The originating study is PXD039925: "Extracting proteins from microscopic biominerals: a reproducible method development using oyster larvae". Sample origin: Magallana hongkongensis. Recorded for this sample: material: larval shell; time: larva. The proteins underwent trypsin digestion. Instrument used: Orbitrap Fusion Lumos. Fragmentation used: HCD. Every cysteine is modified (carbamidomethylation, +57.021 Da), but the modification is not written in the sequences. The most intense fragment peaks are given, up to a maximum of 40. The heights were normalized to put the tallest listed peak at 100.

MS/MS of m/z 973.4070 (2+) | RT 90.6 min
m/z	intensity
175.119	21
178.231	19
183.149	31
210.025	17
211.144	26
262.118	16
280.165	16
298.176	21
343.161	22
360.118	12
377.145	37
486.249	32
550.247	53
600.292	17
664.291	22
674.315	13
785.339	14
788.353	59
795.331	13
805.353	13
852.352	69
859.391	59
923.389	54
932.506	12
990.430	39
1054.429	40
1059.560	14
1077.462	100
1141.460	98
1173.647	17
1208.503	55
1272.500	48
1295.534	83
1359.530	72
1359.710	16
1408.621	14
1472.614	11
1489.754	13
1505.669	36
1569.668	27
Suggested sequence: FNDPLSMSMAGMNPMM(+15.99)R
Estimated probability: 0.50
Other possibilities: FNDPLSMSMAGMNPM(+15.99)MR (prob. 0.50)
The site of the modification is ambiguous.
Observed mass: 1944.799 Da
What each peak is, assuming the first:
y1	175.12
int. PL-CO	183.15
int. PL	211.14
b2	262.12
int. PLS-H2O	280.17
int. PLS	298.18
b3-NH3	360.12
b3	377.15
y4-CH4SO	486.25
y4	550.25
y5-CH4SO	600.29
y5	664.29
b6	674.32
y14 2+	785.34
y7-CH4SO	788.35
y6	795.33
b7	805.35
y7	852.35
y8-CH4SO	859.39
y8	923.39
y9-CH4SO	990.43
y9	1054.43
y10-CH4SO	1077.46
y10	1141.46
y11-CH4SO	1208.50
y11	1272.50
y12-CH4SO	1295.53
y12	1359.53
y13-CH4SO	1408.62
y13	1472.61
y14-CH4SO	1505.67
y14	1569.67